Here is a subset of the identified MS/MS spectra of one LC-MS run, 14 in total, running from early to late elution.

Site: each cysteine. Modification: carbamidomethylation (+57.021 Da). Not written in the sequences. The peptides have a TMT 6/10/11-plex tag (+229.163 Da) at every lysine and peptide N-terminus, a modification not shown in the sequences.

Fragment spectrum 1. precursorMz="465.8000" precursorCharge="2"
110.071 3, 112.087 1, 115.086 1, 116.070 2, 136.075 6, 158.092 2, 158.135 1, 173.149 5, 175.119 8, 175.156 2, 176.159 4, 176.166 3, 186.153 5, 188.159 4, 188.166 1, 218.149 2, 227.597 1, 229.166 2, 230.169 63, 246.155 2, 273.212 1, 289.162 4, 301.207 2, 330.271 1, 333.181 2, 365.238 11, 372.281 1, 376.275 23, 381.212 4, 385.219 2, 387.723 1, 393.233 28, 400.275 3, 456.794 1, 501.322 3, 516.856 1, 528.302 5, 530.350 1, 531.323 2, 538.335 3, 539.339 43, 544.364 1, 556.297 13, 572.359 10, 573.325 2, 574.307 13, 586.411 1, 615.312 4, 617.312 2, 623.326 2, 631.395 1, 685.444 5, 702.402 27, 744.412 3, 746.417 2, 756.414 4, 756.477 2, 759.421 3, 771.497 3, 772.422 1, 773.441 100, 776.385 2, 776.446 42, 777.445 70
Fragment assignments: [(175.119, "y1 +R"), (246.155, "y2 +A"), (531.323, "y5 +TAI"), (301.207, "b1 +A"), (400.275, "b2 +V"), (501.322, "b3 +T"), (572.359, "b4 +A"), (685.444, "b5 +I"), (756.477, "b6 +A"), (158.092, "y1-NH3"), (273.212, "a1"), (372.281, "a2"), (544.364, "a4"), (456.794, "precursor-H2O 2+"), (112.087, "imm R-NH3"), (230.169, "intact tag")]
Peptide matches:
1. AVTAIAR, 90%
Backbone bonds with an ion: 6 of 6
From protein: Dihydropyrimidine dehydrogenase [NADP(+)] (Dpyd, Q8CHR6)
Observed mass: 929.585 Da

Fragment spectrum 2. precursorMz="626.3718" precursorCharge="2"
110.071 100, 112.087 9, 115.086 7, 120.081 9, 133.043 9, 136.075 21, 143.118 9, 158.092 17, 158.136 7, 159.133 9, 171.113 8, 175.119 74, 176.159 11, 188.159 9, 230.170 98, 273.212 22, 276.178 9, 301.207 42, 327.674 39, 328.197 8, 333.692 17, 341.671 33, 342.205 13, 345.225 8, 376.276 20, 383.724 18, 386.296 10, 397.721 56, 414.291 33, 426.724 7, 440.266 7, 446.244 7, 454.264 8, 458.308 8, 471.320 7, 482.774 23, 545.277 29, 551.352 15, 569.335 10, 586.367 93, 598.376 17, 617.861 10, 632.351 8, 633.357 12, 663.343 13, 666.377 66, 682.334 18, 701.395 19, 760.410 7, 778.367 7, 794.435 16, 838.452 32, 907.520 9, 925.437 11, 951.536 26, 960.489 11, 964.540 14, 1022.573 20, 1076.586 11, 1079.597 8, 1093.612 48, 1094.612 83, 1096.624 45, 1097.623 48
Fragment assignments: [(175.119, "y1 +R"), (345.225, "y3 +GL"), (458.308, "y4 +L"), (586.367, "y5 +Q"), (701.395, "y6 +D"), (838.452, "y7 +H"), (951.536, "y8 +L"), (301.207, "b1 +A"), (414.291, "b2 +L"), (551.352, "b3 +H"), (666.377, "b4 +D"), (333.692, "b4 2+"), (794.435, "b5 +Q"), (397.721, "b5 2+"), (907.520, "b6 +L"), (454.264, "b6 2+"), (964.540, "b7 +G"), (482.774, "b7 2+"), (158.092, "y1-NH3"), (328.197, "y3-NH3"), (569.335, "y5-NH3"), (273.212, "a1"), (386.296, "a2"), (617.861, "precursor-NH3 2+"), (143.118, "int. LG-CO"), (171.113, "int. LG"), (110.071, "imm H"), (112.087, "imm R-NH3"), (230.170, "intact tag")]
Peptide matches:
1. ALHDQLGLR, 99%
Backbone bonds with an ion: 8 of 8
From protein: Long-chain fatty acid transport protein 2 (Slc27a2, O35488)
Observed mass: 1250.729 Da

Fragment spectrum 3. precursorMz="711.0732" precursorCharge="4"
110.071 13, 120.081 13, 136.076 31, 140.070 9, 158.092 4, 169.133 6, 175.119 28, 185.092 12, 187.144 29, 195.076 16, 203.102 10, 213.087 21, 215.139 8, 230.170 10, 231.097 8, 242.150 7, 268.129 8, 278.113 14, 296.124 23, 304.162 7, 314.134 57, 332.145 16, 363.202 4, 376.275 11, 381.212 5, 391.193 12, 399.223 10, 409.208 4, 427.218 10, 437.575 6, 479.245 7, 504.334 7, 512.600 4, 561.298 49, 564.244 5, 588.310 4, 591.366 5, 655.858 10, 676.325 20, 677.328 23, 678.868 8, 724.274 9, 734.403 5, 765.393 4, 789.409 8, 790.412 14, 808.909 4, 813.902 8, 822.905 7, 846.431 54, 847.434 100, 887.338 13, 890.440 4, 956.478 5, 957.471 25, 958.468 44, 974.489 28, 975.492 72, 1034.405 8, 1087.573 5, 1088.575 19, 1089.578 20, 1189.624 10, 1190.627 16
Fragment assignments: [(175.119, "y1 +R"), (304.162, "y2 +E"), (564.244, "y4 +ME"), (724.274, "y5 +C"), (887.338, "y6 +Y"), (1034.405, "y7 +F"), (655.858, "b7 2+"), (437.575, "b7 3+"), (822.905, "b10 2+ +SCS"), (158.092, "y1-NH3"), (813.902, "b10-H2O 2+"), (110.071, "imm H"), (120.081, "imm F"), (136.076, "imm Y"), (230.170, "intact tag")]
Peptide matches:
1. VNHKEEDSCSYFYCMEER, 90%
Backbone bonds with an ion: 8 of 17
From protein: Murinoglobulin-1 (Mug1, P28665)
Observed mass: 2840.264 Da

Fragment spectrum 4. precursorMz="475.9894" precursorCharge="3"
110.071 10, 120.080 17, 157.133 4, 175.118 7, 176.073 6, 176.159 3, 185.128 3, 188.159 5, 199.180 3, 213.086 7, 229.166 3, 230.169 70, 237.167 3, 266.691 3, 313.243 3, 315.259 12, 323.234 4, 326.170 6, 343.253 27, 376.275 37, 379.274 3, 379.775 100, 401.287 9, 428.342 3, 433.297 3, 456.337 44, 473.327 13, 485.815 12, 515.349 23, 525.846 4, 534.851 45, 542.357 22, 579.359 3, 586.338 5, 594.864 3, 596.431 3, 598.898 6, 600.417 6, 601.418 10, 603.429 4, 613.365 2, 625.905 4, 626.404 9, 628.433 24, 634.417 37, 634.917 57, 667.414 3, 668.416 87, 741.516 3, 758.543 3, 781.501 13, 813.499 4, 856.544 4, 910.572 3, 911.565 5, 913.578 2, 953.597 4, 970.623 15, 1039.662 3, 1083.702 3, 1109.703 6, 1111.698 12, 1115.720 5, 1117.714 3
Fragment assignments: [(376.275, "y1 +K"), (266.691, "y2 2+ +R"), (323.234, "y3 2+ +L"), (758.543, "y4 +I"), (379.775, "y4 2+"), (970.623, "y6 +PD"), (485.815, "y6 2+"), (1083.702, "y7 +L"), (542.357, "y7 2+"), (343.253, "b1 +I"), (456.337, "b2 +L"), (668.416, "b4 +PD"), (781.501, "b5 +I"), (525.846, "b7 2+ +LR"), (515.349, "y2-NH3"), (628.433, "y3-NH3"), (741.516, "y4-NH3"), (856.544, "y5-NH3"), (953.597, "y6-NH3"), (315.259, "a1"), (428.342, "a2"), (213.086, "int. PD"), (326.170, "int. LPD"), (230.169, "intact tag")]
Peptide matches:
1. ILPDILRK, 99%
Backbone bonds with an ion: 6 of 7
From protein: Cystathionine beta-synthase (Cbs, Q91WT9)
Observed mass: 1424.946 Da

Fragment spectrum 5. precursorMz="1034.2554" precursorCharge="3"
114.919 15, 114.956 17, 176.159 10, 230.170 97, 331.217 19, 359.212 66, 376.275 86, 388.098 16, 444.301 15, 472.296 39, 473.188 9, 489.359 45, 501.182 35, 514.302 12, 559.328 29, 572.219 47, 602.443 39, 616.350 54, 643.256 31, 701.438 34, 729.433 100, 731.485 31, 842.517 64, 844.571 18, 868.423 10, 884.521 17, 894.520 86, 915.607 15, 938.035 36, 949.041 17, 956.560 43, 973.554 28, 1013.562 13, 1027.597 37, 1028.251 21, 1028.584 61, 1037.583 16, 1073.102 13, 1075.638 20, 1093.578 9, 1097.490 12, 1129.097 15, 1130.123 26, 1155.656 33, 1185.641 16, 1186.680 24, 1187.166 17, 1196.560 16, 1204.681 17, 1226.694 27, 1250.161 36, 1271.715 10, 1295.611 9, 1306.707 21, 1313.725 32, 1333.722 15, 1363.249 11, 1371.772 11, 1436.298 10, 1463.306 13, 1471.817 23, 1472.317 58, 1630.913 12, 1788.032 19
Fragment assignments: [(376.275, "y1 +K"), (489.359, "y2 +I"), (602.443, "y3 +I"), (731.485, "y4 +E"), (844.571, "y5 +L"), (915.607, "y6 +A"), (1075.638, "y7 +C"), (1204.681, "y8 +E"), (1333.722, "y9 +E"), (1788.032, "y11 +PK"), (894.520, "y11 2+"), (938.035, "y12 2+ +S"), (973.554, "y13 2+ +A"), (1037.583, "y14 2+ +Q"), (1073.102, "y15 2+ +A"), (1130.123, "y16 2+ +N"), (1271.715, "y19 2+ +GII"), (1371.772, "y21 2+ +IS"), (359.212, "b1 +E"), (472.296, "b2 +I"), (559.328, "b3 +S"), (616.350, "b4 +G"), (729.433, "b5 +I"), (842.517, "b6 +I"), (956.560, "b7 +N"), (1027.597, "b8 +A"), (1155.656, "b9 +Q"), (1226.694, "b10 +A"), (1313.725, "b11 +S"), (884.521, "b13 2+ +PK"), (949.041, "b14 2+ +E"), (1013.562, "b15 2+ +E"), (1093.578, "b16 2+ +C"), (1129.097, "b17 2+ +A"), (1185.641, "b18 2+ +L"), (1250.161, "b19 2+ +E"), (1306.707, "b20 2+ +I"), (1363.249, "b21 2+ +I"), (331.217, "a1"), (444.301, "a2"), (701.438, "a5"), (1028.251, "precursor-H2O 3+"), (1028.584, "precursor-NH3 3+"), (230.170, "intact tag")]
Peptide matches:
1. EISGIINAQASPKEECALEIIK, 99%
Backbone bonds with an ion: 20 of 21
From protein: 11-beta-hydroxysteroid dehydrogenase 1 (Hsd11b1, P50172)
Observed mass: 3099.744 Da

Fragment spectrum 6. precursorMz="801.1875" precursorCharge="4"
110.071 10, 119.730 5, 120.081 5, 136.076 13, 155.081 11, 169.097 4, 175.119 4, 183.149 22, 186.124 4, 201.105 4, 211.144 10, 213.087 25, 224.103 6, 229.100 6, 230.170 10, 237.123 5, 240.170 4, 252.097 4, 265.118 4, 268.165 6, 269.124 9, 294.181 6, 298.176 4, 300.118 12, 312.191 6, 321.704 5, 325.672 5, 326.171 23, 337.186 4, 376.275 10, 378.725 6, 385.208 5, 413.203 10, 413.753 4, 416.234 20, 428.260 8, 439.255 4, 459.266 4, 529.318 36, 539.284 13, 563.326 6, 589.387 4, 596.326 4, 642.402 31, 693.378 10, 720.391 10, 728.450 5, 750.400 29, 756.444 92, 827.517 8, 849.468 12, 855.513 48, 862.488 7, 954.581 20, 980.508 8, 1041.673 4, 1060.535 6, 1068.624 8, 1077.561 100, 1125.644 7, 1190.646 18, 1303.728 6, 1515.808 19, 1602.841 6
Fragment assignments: [(175.119, "y1 +R"), (459.266, "y4 +QGV"), (596.326, "y5 +H"), (693.378, "y6 +P"), (750.400, "y7 +G"), (849.468, "y8 +V"), (980.508, "y9 +M"), (1077.561, "y10 +P"), (539.284, "y10 2+"), (1190.646, "y11 +L"), (1303.728, "y12 +I"), (1515.808, "y14 +PD"), (1602.841, "y15 +S"), (416.234, "b2 +AD"), (529.318, "b3 +I"), (642.402, "b4 +I"), (756.444, "b5 +N"), (855.513, "b6 +V"), (954.581, "b7 +V"), (1068.624, "b8 +N"), (1125.644, "b9 +G"), (1060.535, "y10-NH3"), (728.450, "a5"), (827.517, "a6"), (155.081, "int. GP"), (183.149, "int. PI-CO"), (201.105, "int. PM-CO"), (211.144, "int. PI"), (213.087, "int. PD"), (229.100, "int. PM"), (237.123, "int. TY-CO"), (265.118, "int. TY"), (268.165, "int. GPI"), (269.124, "int. NGP"), (294.181, "int. PIT-H2O"), (300.118, "int. SPD"), (312.191, "int. PIT"), (326.171, "int. PDI"), (413.203, "int. SPDI"), (439.255, "int. PDIL"), (110.071, "imm H"), (136.076, "imm Y"), (230.170, "intact tag")]
Peptide matches:
1. ADIINVVNGPITYSPDILPMVGPHQGVR, 99%
Backbone bonds with an ion: 20 of 27
From protein: Dimethylglycine dehydrogenase, mitochondrial (Dmgdh, Q9DBT9)
Observed mass: 3200.721 Da

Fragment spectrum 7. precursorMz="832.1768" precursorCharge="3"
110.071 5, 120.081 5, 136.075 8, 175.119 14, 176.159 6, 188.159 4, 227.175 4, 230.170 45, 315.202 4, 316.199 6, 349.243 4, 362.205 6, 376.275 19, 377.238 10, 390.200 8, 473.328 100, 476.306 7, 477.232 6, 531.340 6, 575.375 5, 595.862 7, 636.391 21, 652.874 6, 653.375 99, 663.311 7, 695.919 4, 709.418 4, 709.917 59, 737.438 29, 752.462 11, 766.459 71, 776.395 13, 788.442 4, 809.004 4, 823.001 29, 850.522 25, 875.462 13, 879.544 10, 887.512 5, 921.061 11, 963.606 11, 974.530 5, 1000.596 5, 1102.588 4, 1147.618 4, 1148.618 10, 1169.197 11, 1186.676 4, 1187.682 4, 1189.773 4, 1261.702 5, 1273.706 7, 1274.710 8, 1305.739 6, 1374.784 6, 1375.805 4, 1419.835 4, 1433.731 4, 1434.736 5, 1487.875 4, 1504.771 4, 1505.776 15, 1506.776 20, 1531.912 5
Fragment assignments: [(376.275, "y1 +K"), (473.328, "y2 +P"), (636.391, "y3 +Y"), (737.438, "y4 +T"), (850.522, "y5 +L"), (963.606, "y6 +I"), (1189.773, "y8 +LL"), (377.238, "b1 +F"), (476.306, "b2 +V"), (575.375, "b3 +V"), (531.340, "b5 2+ +KE"), (595.862, "b6 2+ +E"), (1305.739, "b7 +D"), (653.375, "b7 2+"), (709.917, "b8 2+ +L"), (1531.912, "b9 +L"), (766.459, "b9 2+"), (823.001, "b10 2+ +I"), (879.544, "b11 2+ +L"), (921.061, "b12-H2O 2+"), (349.243, "a1"), (227.175, "int. LL"), (120.081, "imm F"), (136.075, "imm Y"), (230.170, "intact tag")]
Peptide matches:
1. FVVKEEDLLILTYPK, 99%
Backbone bonds with an ion: 13 of 14
Observed mass: 2493.509 Da

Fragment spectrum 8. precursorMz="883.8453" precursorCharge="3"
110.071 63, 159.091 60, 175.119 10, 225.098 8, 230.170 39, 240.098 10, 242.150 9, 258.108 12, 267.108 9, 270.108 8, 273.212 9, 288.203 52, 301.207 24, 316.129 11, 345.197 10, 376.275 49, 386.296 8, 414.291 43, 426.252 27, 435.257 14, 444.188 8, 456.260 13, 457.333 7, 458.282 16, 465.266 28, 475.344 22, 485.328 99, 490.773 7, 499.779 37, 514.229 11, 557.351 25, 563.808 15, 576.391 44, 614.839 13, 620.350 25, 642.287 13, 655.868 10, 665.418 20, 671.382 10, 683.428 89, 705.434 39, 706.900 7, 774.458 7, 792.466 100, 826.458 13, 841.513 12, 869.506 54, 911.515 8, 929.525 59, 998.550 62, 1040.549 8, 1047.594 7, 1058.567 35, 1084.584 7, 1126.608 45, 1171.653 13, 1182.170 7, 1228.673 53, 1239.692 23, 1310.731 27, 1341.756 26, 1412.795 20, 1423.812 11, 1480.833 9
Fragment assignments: [(175.119, "y1 +R"), (288.203, "y2 +I"), (345.197, "b1 +D"), (458.282, "b2 +I"), (557.351, "b3 +V"), (826.458, "b6 +PGD"), (456.260, "y4-H2O"), (230.170, "intact tag")]
Peptide matches:
1. DIVPGDIVEIAVGDKVPADIR, 90%
Backbone bonds with an ion: 6 of 20
From protein: Sarcoplasmic/endoplasmic reticulum calcium ATPase 2 (Atp2a2, O55143)
Observed mass: 2648.514 Da

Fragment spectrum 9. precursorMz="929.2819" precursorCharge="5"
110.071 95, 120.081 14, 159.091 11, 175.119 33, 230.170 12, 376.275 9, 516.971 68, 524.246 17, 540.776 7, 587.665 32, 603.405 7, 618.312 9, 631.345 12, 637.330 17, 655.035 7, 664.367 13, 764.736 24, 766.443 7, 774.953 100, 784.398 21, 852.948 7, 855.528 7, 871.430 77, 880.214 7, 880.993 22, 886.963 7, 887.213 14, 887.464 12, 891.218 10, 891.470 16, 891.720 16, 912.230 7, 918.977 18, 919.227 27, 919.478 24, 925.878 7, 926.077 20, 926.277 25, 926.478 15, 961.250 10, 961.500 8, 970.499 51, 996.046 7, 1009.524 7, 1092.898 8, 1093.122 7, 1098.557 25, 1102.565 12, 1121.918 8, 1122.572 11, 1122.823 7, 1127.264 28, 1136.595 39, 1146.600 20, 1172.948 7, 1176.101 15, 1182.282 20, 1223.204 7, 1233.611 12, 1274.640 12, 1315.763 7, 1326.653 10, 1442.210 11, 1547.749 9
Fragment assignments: [(175.119, "y1 +R"), (524.246, "y4 +FSD"), (637.330, "y5 +L"), (784.398, "y6 +F"), (871.430, "y7 +S"), (970.499, "y8 +V"), (1098.557, "y9 +Q"), (618.312, "y10 2+ +H"), (1009.524, "y17 2+"), (1102.565, "y18 2+ +W"), (1176.101, "y19 2+ +F"), (1233.611, "y20 2+ +D"), (1326.653, "y21 2+ +W"), (1547.749, "y25 2+"), (774.953, "b9 2+"), (516.971, "b9 3+"), (880.993, "b11 2+ +PD"), (587.665, "b11 3+"), (631.345, "b12 3+ +M"), (996.046, "b13 2+ +V"), (664.367, "b13 3+"), (1146.600, "b15 2+ +WD"), (764.736, "b15 3+"), (1136.595, "b24 3+"), (1182.282, "b25 3+ +H"), (540.776, "y9-H2O 2+"), (766.443, "b9-NH3 2+"), (925.878, "precursor-NH3 5+"), (110.071, "imm H"), (120.081, "imm F"), (159.091, "imm W"), (230.170, "intact tag"), (926.077, "precursor-NH3 5+ iso1"), (926.277, "precursor-NH3 5+ iso2"), (926.478, "precursor-NH3 5+ iso3")]
Peptide matches:
1. RNPQTHLKDPDMVWDFWSLRPESLHQVSFLFSDR, 90%
Backbone bonds with an ion: 16 of 33
Observed mass: 4641.373 Da

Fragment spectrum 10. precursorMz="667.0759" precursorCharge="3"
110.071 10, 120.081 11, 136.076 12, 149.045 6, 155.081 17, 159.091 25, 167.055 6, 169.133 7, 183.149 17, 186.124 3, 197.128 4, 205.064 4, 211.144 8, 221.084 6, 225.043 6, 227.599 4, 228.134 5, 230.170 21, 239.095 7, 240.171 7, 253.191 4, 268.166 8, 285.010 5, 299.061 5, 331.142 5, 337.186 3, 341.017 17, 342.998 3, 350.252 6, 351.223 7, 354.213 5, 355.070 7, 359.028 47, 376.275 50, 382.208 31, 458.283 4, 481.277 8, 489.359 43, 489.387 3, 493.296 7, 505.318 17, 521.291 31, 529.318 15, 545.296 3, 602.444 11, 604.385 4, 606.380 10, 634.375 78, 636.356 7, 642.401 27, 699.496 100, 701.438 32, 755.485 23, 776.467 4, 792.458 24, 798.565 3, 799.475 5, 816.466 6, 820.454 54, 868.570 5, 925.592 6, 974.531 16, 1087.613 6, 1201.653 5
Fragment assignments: [(376.275, "y1 +K"), (489.359, "y2 +I"), (602.444, "y3 +L"), (699.496, "y4 +P"), (350.252, "y4 2+"), (798.565, "y5 +V"), (521.291, "b3 +SGF"), (634.375, "b4 +L"), (820.454, "b5 +W"), (974.531, "b7 +PG"), (1087.613, "b8 +L"), (1201.653, "b9 +N"), (493.296, "a3"), (606.380, "a4"), (792.458, "a5"), (155.081, "int. PG"), (169.133, "int. VP-CO"), (183.149, "int. PL-CO"), (197.128, "int. VP"), (211.144, "int. PL"), (228.134, "int. LN"), (268.166, "int. PGL"), (382.208, "int. PGLN"), (481.277, "int. PGLNV"), (120.081, "imm F"), (159.091, "imm W"), (230.170, "intact tag")]
Peptide matches:
1. SGFLWPGLNVPLIK, 99%
Backbone bonds with an ion: 10 of 13
From protein: Small ribosomal subunit protein uS5m (Mrps5, Q99N87)
Observed mass: 1998.206 Da
Likely also present: DLAILLGM(ox)LDPVEK/3 at m/z 667.73, with b2 458.283, y2 505.318, b3 529.318, y3 604.385, b4 642.401, y4 701.438, b5 755.485, y5 816.466, b6 868.570, b7 925.592

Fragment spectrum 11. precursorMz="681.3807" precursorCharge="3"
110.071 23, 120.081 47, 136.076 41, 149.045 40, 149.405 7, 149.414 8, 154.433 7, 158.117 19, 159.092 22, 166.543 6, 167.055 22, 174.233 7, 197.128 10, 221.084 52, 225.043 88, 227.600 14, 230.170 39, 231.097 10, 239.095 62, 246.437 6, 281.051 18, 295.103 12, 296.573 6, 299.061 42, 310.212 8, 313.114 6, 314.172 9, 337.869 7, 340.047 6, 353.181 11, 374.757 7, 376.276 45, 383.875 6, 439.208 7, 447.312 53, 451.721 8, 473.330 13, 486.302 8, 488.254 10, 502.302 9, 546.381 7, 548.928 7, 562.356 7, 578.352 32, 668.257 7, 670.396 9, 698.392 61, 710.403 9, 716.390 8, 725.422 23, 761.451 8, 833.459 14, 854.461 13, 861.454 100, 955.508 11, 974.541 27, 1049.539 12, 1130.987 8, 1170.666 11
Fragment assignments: [(376.276, "y1 +K"), (447.312, "y2 +A"), (578.352, "y3 +M"), (725.422, "y4 +F"), (854.461, "y5 +E"), (955.508, "y6 +T"), (488.254, "b2 +EE"), (698.392, "b4 +PI"), (861.454, "b5 +Y"), (974.541, "b6 +I"), (833.459, "y12-H2O 2+"), (1170.666, "b8-H2O"), (670.396, "a4"), (231.097, "int. TE"), (120.081, "imm F"), (136.076, "imm Y"), (230.170, "intact tag")]
Peptide matches:
1. EEPIYIITEFMAK, 99%
Backbone bonds with an ion: 10 of 12
From protein: Tyrosine-protein kinase Lyn (Lyn, P25911)
Observed mass: 2041.120 Da

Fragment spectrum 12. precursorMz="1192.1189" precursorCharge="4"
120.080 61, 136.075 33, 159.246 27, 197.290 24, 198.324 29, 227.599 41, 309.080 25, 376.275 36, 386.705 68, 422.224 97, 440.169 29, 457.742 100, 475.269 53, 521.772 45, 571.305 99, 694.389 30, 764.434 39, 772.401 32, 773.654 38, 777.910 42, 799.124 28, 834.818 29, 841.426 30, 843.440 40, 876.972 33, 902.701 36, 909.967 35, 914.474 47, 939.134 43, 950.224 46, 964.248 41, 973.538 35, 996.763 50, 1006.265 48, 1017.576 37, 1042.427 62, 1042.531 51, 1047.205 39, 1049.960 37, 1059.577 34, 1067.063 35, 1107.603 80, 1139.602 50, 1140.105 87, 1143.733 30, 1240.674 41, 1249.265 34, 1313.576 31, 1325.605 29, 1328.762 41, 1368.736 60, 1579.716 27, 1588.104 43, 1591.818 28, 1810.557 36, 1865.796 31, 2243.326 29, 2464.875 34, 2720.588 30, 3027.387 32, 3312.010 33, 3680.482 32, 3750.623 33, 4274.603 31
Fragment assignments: [(376.275, "y1 +K"), (764.434, "y4 +HHN"), (1139.602, "y18 2+"), (475.269, "b3 +GST"), (772.401, "b6 +PEA"), (843.440, "b7 +A"), (914.474, "b8 +A"), (1042.531, "b9 +Q"), (1240.674, "b11 +VV"), (1368.736, "b12 +Q"), (1017.576, "y7-CH4SO"), (1328.762, "y10-CH4SO"), (1107.603, "y18-CH4SO 2+"), (120.080, "imm F"), (1140.105, "y18 2+ iso1")]
Peptide matches:
1. GSTPEAAAQVVQWVSFADSDIVPPASTWVFPTLGIM(ox)HHNK, 90%
Backbone bonds with an ion: 10 of 39
From protein: Elongation factor 1-gamma (Eef1g, Q9D8N0)
Observed mass: 4764.446 Da

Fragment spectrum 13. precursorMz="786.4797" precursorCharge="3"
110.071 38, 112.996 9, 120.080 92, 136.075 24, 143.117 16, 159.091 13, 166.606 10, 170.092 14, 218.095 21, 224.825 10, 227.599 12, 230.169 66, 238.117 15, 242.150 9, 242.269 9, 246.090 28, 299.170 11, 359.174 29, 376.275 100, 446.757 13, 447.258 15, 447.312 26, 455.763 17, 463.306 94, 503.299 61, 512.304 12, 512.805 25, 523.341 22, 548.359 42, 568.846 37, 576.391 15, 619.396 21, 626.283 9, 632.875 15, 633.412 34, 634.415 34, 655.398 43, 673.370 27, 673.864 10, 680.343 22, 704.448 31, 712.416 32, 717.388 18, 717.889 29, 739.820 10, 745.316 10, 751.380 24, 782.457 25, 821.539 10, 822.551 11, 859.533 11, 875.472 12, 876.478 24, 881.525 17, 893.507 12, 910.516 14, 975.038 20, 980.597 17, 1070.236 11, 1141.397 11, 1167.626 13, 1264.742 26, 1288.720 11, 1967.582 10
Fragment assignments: [(376.275, "y1 +K"), (447.312, "y2 +A"), (548.359, "y3 +T"), (619.396, "y4 +A"), (782.457, "y5 +Y"), (881.525, "y6 +V"), (980.597, "y7 +V"), (655.398, "b5"), (712.416, "b6 +G"), (910.516, "b8 +PT"), (1264.742, "b12"), (242.150, "int. LAG"), (136.075, "imm Y"), (230.169, "intact tag")]
Peptide matches:
1. GASPIGPTLLAGLVVYATAK, 99%
Backbone bonds with an ion: 11 of 19
From protein: ATP-binding cassette sub-family D member 2 (Abcd2, Q61285)
Observed mass: 2356.417 Da

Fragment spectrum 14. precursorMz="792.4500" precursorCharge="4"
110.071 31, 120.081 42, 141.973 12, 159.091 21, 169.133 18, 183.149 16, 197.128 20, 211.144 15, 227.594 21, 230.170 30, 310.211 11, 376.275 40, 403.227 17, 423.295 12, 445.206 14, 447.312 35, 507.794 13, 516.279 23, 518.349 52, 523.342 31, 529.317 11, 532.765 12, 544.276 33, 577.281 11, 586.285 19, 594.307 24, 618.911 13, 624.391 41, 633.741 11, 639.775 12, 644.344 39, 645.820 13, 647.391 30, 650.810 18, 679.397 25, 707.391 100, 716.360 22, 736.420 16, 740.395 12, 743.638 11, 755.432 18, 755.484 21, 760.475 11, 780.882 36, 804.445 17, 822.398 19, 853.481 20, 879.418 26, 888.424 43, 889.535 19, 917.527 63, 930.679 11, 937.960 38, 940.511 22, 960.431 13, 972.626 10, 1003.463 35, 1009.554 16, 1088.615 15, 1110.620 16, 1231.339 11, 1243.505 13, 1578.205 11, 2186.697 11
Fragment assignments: [(376.275, "y1 +K"), (523.342, "y2 +F"), (624.391, "y3 +T"), (755.432, "y4 +M"), (940.511, "y6 +GQ"), (594.307, "b4"), (707.391, "b5 +L"), (804.445, "b6 +P"), (917.527, "b7 +L"), (679.397, "a5"), (889.535, "a7"), (310.211, "int. PVI"), (423.295, "int. PVIL"), (445.206, "int. PPSY"), (544.276, "int. PPSYV"), (120.081, "imm F"), (230.170, "intact tag")]
Peptide matches:
1. YSGGLPLPPSYVPVILSGLSGQMTFK, 90%
Backbone bonds with an ion: 9 of 25
From protein: UDP-glucuronosyltransferase (Ugt2b36, Q3UEP4)
Observed mass: 3165.771 Da
Likely also present: ALDLLMESNAIIQSMAAK/3 at m/z 793.11, with y2 447.312, y3 518.349, b3 529.317, y5 736.420, b5 755.484

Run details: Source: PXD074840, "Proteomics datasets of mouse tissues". The sample analysed here came from Mus musculus. Conditions of this sample: strain: C57BL/6N; sex: male and female mixed in TMT set. Proteins were cut into peptides with trypsin. Which instrument and fragmentation? Orbitrap Exploris 240 and HCD.